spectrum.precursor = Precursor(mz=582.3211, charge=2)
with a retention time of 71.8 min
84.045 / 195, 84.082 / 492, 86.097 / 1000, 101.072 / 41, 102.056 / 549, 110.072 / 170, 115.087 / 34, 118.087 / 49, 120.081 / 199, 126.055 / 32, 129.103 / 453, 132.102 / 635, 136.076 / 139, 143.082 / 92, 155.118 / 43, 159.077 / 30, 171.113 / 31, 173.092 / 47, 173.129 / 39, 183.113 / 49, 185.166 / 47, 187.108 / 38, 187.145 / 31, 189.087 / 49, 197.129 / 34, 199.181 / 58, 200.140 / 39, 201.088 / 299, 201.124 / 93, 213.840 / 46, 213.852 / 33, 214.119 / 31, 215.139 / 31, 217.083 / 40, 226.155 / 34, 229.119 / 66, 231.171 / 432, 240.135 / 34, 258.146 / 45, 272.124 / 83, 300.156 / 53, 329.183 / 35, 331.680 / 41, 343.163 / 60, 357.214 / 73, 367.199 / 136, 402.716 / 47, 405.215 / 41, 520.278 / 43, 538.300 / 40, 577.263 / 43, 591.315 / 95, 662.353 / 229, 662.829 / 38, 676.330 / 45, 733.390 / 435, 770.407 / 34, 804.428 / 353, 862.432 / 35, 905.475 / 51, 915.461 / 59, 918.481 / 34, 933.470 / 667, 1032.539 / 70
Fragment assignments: y1 132.102; y2 231.171; b2 258.146; b3 357.214; b4 520.278; b5 591.315; b6 662.353; b6^2+ 331.680; b7 733.390; b7^2+ 367.199; b8 804.428; b8^2+ 402.716; b9 933.470; b10 1032.539; b2-18 240.135; b9-18 915.461; a9 905.475; int(AA-28) 115.087; int(AA) 143.082; int(AE-28) 173.092; int(AE) 201.088; int(EV-28) 201.124; int(AAA) 214.119; int(EV) 229.119; int(AAE) 272.124; int(AEV) 300.156; int(AAAE) 343.163; int(VYAA) 405.215; Imm-E-18 84.045; Imm-K-17 84.082; Imm-L/I 86.097; Imm-E 102.056; Imm-Y 136.076
Leading candidate: KEVYAAAAEVL
Chance of being right: 99%
Chemical formula: C53H86N12O17 | Monoisotopic mass: 1162.6234 Da | Precursor mass error: +3.7 ppm | Cleavages seen: 9 of 10 | Protein: DNA-dependent protein kinase catalytic subunit (PRKDC, P78527) | Residues: 2313-2323 | Protein's organism: Homo sapiens | Precursor neutral mass: 1162.628 Da

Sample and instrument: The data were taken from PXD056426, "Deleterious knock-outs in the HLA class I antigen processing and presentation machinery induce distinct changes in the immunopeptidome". The origin of the sample is Homo sapiens. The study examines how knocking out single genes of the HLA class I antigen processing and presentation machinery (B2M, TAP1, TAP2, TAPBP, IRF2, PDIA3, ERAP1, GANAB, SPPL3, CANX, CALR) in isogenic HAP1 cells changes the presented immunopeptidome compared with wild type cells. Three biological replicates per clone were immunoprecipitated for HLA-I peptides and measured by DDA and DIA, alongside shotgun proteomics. Sample conditions: strain: HAP1; material: cultured cells; extract: HLA class I immunopeptides (W6/32 immunoprecipitation). Data were acquired on peptides that had not been treated with a protease. Run on Q Exactive HF, fragmented with HCD.